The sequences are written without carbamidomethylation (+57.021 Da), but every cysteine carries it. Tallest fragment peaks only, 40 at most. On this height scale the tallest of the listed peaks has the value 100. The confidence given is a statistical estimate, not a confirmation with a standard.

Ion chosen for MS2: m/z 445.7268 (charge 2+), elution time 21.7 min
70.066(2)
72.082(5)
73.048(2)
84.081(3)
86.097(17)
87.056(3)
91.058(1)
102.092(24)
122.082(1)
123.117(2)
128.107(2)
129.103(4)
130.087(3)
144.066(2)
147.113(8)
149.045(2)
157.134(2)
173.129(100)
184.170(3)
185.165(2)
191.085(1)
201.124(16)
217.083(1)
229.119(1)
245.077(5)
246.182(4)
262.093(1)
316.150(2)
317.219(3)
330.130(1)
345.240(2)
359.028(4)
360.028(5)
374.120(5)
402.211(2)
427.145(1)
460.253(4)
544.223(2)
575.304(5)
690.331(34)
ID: SLDEEAVK [0.99]
PTMs: none
Formula: C37H63N9O16
Cleavages seen: 6 of 7
Neutral mass: 889.439 Da
Annotated peaks: 173.13: a(2) | 690.33: y(6) | 86.10: immonium L/I | 201.12: b(2) | 147.11: y(1) | 374.12: internal-DEE | 72.08: immonium V | 575.30: y(5) | 245.08: internal-DE | 246.18: y(2) | 129.10: y(1)-H2O | 130.09: y(1)-NH3 | 84.08: immonium K-NH3 | 317.22: y(3) | 402.21: y(7)^2+ | 316.15: b(3) | 229.12: internal-LD | 330.13: internal-EEA | 217.08: internal-DE-CO

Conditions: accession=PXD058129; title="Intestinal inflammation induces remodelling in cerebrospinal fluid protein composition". The biological material was derived from Mus musculus. Sample details: material: cerebrospinal fluid; extract: ENRICH-iST bead enrichment. Enzyme used for proteolysis: trypsin. These spectra were measured on Q Exactive.